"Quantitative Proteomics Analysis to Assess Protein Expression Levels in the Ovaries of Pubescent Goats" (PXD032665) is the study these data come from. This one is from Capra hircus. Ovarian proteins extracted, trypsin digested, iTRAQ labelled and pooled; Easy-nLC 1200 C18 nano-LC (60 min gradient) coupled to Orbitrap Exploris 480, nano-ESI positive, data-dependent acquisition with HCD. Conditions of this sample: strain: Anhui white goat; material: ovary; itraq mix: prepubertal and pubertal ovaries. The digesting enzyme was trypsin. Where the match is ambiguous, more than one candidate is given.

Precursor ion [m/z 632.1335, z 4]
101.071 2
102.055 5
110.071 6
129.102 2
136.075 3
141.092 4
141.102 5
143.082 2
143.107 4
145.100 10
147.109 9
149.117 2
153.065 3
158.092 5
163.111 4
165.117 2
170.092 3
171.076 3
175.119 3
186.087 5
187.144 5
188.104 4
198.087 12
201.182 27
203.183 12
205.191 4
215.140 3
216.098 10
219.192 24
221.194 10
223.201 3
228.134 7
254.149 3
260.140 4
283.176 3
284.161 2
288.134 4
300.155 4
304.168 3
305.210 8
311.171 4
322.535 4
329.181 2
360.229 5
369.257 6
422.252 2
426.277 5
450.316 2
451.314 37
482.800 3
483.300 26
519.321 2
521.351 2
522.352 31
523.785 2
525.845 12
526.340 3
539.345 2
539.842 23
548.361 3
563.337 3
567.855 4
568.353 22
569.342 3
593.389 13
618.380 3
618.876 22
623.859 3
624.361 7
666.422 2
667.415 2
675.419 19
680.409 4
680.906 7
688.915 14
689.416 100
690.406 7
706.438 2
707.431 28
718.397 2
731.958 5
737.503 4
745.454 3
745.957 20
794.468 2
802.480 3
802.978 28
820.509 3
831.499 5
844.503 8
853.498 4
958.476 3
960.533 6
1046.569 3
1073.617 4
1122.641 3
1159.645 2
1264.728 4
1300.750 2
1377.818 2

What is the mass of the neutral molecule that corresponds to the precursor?
2524.505 Da, calculated as (m/z − 1.00728) × 4.

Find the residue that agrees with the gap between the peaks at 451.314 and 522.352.
That is a gap of 71.038, so it matches alanine (A) (residue mass 71.037).

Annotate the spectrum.
y1 +K[+304.2054] at 451.31 | y2 +A at 522.35 | y3 +A at 593.39 | y4 +N at 707.43 | y5 +L at 820.51 | b1 +[+304.2054]-K[+304.2054] at 737.50 | b1++ at 369.26 | b2++ +N at 426.28 | b3++ +N at 483.30 | b4++ +L at 539.84 | b5++ +G at 568.35 | b6 +E at 1264.73 | b7 +L at 1377.82 | b7++ at 689.42 | b8++ +I at 745.96 | b9++ +N at 802.98 | b10++ +T at 853.50 | y4-NH3 at 690.41 | b6-NH3++ at 624.36 | b7-H2O++ at 680.41 | b7-NH3++ at 680.91 | b9-NH3++ at 794.47 | b10-H2O++ at 844.50 | int(AA) at 143.08 | int(NA-CO) at 158.09 | int(NA) at 186.09 | int(NT-H2O) at 198.09 | int(NT) at 216.10 | int(NL) at 228.13 | int(LGE) at 300.16 | int(INT-H2O) at 311.17 | int(INT) at 329.18 | imm. E at 102.06 | tag ion at 305.21

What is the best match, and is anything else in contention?
1. [+304.2054]-K[+304.2054]NNLGELINTLNAAK[+304.2054] - 0.99

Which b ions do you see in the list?
b1, b2, b3, b4, b5, b6, b7, b8, b9 and b10.

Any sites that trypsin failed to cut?
Uncut after K1; total 1.